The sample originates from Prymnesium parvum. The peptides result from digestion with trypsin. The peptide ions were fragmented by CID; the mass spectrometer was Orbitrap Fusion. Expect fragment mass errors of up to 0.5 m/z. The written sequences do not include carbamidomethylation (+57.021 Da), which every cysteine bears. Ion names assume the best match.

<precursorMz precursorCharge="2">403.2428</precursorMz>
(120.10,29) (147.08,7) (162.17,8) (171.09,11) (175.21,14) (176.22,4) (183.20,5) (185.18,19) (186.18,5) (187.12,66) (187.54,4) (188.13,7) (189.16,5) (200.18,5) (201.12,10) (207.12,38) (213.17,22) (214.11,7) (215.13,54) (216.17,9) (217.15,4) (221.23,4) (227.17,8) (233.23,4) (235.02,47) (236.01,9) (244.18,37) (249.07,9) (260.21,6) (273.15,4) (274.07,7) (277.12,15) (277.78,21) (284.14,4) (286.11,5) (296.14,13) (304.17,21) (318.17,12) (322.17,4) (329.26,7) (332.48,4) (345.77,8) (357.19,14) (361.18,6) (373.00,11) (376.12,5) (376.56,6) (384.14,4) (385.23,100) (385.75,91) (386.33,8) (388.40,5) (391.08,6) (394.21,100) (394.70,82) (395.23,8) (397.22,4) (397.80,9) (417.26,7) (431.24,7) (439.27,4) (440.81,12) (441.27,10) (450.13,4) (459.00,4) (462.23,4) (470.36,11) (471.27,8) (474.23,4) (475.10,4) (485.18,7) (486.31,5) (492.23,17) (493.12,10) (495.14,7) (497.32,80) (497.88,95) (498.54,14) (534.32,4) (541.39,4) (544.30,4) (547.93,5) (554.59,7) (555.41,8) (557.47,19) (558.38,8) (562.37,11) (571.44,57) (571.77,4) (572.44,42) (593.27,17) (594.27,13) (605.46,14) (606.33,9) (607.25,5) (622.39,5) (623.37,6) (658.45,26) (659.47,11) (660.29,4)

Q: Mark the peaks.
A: 147.08: y1 +K, 244.18: y2 +P, 357.19: y3 +L, 470.36: y4 +L, 571.44: y5 +T, 658.45: y6 +S, 235.02: b2 +FS, 562.37: b5 +TLL, 227.17: y2-NH3, 318.17: b3-H2O, 431.24: b4-H2O, 544.30: b5-H2O, 207.12: a2, 394.21: precursor-H2O^2

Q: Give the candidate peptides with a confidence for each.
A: FSTLLPK (99%)

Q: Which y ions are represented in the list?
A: y1, y2, y3, y4, y5 and y6.